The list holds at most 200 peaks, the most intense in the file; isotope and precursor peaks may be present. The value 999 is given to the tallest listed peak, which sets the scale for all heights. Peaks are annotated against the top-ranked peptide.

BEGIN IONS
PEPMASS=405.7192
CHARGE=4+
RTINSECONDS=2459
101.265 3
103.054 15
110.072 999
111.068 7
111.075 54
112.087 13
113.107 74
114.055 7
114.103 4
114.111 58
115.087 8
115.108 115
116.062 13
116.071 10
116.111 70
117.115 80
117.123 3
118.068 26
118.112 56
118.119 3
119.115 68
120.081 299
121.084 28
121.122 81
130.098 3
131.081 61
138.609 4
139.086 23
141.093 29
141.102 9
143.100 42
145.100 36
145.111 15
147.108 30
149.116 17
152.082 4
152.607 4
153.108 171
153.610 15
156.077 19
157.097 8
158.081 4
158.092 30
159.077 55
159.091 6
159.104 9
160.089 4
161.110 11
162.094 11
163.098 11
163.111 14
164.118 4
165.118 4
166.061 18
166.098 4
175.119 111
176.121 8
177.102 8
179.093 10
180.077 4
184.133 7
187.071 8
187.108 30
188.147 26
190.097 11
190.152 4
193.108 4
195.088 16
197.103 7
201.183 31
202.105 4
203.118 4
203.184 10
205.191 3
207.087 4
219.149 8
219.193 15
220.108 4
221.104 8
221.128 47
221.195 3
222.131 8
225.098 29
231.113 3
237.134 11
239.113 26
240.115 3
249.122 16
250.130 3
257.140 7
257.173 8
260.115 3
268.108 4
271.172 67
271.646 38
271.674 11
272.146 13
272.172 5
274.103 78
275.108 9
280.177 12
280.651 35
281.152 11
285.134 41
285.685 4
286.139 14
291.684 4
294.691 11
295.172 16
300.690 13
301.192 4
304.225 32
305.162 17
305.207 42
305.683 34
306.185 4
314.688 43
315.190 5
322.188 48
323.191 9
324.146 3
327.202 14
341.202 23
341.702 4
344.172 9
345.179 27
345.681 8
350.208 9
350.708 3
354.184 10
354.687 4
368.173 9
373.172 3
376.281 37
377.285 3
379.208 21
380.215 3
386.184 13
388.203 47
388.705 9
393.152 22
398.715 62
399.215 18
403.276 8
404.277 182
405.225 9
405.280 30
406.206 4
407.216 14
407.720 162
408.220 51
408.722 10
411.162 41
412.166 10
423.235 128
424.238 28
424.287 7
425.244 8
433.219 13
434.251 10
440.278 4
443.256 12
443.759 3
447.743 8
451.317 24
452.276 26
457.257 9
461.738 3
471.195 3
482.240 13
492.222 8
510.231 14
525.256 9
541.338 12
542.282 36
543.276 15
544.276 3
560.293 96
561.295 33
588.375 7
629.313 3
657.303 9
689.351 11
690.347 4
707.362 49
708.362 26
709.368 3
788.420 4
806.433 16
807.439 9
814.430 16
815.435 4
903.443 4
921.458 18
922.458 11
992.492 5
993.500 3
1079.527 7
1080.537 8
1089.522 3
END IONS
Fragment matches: y1 at 175.119; y2 at 322.188; y3 at 423.235; y4 at 560.293; y4++ at 280.651; y5 at 707.362; y5++ at 354.184; y6 at 806.433; y7 at 921.458; y8 at 992.492; y9 at 1079.527; b2 at 541.338; b2++ at 271.172; b3++ at 314.688; b4++ at 350.208; b5 at 814.430; b5++ at 407.720; b6++ at 457.257; y1-NH3 at 158.092; y2-NH3 at 305.162; y3-H2O at 405.225; y3-H2O++ at 203.118; y4-H2O at 542.282; y4-H2O++ at 271.646; y5-H2O at 689.351; y5-H2O++ at 345.179; y6-H2O at 788.420; y7-H2O at 903.443; b3-H2O++ at 305.683; b4-H2O++ at 341.202; b5-H2O++ at 398.715; a1 at 376.281; internal SA-CO at 131.081; internal SA at 159.077; internal AD at 187.071; internal HS-CO at 197.103; internal HS-H2O at 207.087; internal HT-H2O at 221.104; internal TF-CO at 221.128; internal HS at 225.098; internal TF-H2O at 231.113; internal HT at 239.113; internal TF at 249.122; internal FH-CO at 257.140; internal SAD at 274.103; internal FH at 285.134; internal ADV at 286.139; internal FHT-H2O at 368.173; internal SADV at 373.172; internal FHT at 386.184; internal HSAD at 411.162; imm. H at 110.072; imm. R-NH3 at 112.087; tag reporter at 113.107; tag reporter at 114.103; tag reporter at 114.111; tag reporter at 115.108; tag reporter at 116.111; tag reporter at 117.115; tag reporter at 117.123; tag reporter at 118.112; tag reporter at 118.119; tag reporter at 119.115; tag reporter at 121.122; imm. H iso1 at 111.075; y1 iso1 at 176.121; internal TF-CO iso1 at 222.131; internal HT iso1 at 240.115; b2++ iso1 at 271.674; y4-H2O++ iso1 at 272.146; internal SAD iso1 at 275.108; y4++ iso1 at 281.152; b3-H2O++ iso1 at 306.185; b3++ iso1 at 315.190; y2 iso1 at 323.191; b4-H2O++ iso1 at 341.702; y5-H2O++ iso1 at 345.681; b4++ iso1 at 350.708; y5++ iso1 at 354.687; a1 iso1 at 377.285; b5-H2O++ iso1 at 399.215; b5++ iso1 at 408.220; b5++ iso2 at 408.722; internal HSAD iso1 at 412.166; y3 iso1 at 424.238; y3 iso2 at 425.244; y4 iso1 at 561.295; y5 iso1 at 708.362; y5 iso2 at 709.368; y6 iso1 at 807.439; b5 iso1 at 815.435; y7 iso1 at 922.458; y8 iso1 at 993.500; y9 iso1 at 1080.537
Candidate sequences:
* [iTRAQ8plex]-VHSADVFHTFR - secure, 99%
Mods: an iTRAQ 8-plex tag on the N-terminus
Calculated mass: 1618.8523 Da
Precursor error: -2.8 ppm
From protein: Prostacyclin synthase (PTGIS, Q16647)
Residues: 198-208
Measured neutral mass: 1618.848 Da
Residues the ladder does not order: V1-H2

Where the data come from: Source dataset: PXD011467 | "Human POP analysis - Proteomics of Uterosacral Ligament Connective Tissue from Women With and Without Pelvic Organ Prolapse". Sample origin: Homo sapiens. Sample conditions: material: uterosacral ligament connective tissue. Digested with trypsin. Spectra from Q Exactive.